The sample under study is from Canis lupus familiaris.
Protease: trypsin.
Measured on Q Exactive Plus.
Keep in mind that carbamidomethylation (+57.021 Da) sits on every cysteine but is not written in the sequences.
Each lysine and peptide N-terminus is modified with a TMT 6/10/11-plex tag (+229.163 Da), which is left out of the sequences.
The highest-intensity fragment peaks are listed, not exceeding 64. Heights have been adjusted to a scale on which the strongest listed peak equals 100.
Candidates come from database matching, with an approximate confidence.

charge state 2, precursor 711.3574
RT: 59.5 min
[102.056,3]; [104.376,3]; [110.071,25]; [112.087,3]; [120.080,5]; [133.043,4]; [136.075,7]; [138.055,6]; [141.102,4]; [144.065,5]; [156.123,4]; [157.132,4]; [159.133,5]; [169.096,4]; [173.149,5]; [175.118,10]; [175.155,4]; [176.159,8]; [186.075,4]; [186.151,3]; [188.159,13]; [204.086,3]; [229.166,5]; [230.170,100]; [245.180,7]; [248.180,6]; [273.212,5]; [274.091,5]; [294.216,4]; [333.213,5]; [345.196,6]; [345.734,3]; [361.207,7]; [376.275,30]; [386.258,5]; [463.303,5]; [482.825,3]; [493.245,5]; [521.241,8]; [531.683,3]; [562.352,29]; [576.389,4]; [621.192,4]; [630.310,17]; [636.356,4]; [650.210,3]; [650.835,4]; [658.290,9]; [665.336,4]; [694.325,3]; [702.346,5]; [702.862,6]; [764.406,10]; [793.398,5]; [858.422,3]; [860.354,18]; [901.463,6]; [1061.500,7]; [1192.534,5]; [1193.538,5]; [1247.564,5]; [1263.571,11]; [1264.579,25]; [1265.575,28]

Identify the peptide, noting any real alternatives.
MCHSDWK - 95%

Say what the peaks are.
| m/z | ion |
|---|---|
| 110.071 | Imm-H |
| 133.043 | Imm-C(cam) |
| 230.170 | whole tag |
| 333.213 | a1 |
| 361.207 | b1 |
| 376.275 | y1 |
| 493.245 | a2 |
| 521.241 | b2 |
| 562.352 | y2 |
| 630.310 | a3 |
| 658.290 | b3 |
| 702.346 | precursor-H2O++ |
| 764.406 | y4 |
| 860.354 | b5 |
| 901.463 | y5 |
| 1061.500 | y6 |

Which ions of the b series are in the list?
b1, b2, b3 and b5.

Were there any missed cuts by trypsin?
None were missed.